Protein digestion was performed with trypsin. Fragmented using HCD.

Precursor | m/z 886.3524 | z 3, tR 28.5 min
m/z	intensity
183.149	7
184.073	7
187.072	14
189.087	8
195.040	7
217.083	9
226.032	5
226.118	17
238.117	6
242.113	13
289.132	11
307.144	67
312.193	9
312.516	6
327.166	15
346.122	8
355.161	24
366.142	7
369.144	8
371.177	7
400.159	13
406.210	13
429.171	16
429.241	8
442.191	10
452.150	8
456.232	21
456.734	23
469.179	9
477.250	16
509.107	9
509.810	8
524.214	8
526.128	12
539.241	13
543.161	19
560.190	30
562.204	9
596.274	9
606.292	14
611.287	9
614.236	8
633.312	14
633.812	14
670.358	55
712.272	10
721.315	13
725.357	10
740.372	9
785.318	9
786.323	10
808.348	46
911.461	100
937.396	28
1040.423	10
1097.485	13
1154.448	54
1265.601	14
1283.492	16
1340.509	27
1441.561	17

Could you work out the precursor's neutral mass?
Neutral mass: 2656.035 Da; formula: (m/z − 1.00728) × 3.

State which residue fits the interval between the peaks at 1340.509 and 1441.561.
The separation is 101.052, consistent with threonine (T) at residue mass 101.048.

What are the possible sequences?
GNNNC[+57.0215]PLTSEETGEGC[+57.0215]ESDEAVC[+57.0215]K, firm

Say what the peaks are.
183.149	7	?
184.073	7	?
187.072	14	?
189.087	8	?
195.040	7	?
217.083	9	?
226.032	5	?
226.118	17	?
238.117	6	?
242.113	13	?
289.132	11	y2-H2O
307.144	67	y2
312.193	9	int(PLT)
312.516	6	?
327.166	15	?
346.122	8	int(SEE)
355.161	24	?
366.142	7	?
369.144	8	?
371.177	7	int(C[+57.0215]PL)
400.159	13	b4
406.210	13	y3
429.171	16	?
429.241	8	?
442.191	10	?
452.150	8	?
456.232	21	?
456.734	23	?
469.179	9	?
477.250	16	y4
509.107	9	?
509.810	8	?
524.214	8	?
526.128	12	?
539.241	13	?
543.161	19	b5-NH3
560.190	30	b5
562.204	9	?
596.274	9	?
606.292	14	y5
611.287	9	?
614.236	8	?
633.312	14	?
633.812	14	?
670.358	55	?
712.272	10	y13-H2O 2+
721.315	13	y6
725.357	10	?
740.372	9	?
785.318	9	?
786.323	10	?
808.348	46	y7
911.461	100	?
937.396	28	y8
1040.423	10	y19-H2O 2+
1097.485	13	?
1154.448	54	y10
1265.601	14	?
1283.492	16	y11
1340.509	27	y12
1441.561	17	y13

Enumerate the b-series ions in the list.
b4 and b5.

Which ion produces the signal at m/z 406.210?
m/z 406.210 = y3; the last 3 residues (VCK), charge 1+.

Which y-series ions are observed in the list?
y2, y3, y4, y5, y6, y7, y8, y10, y11, y12 and y13.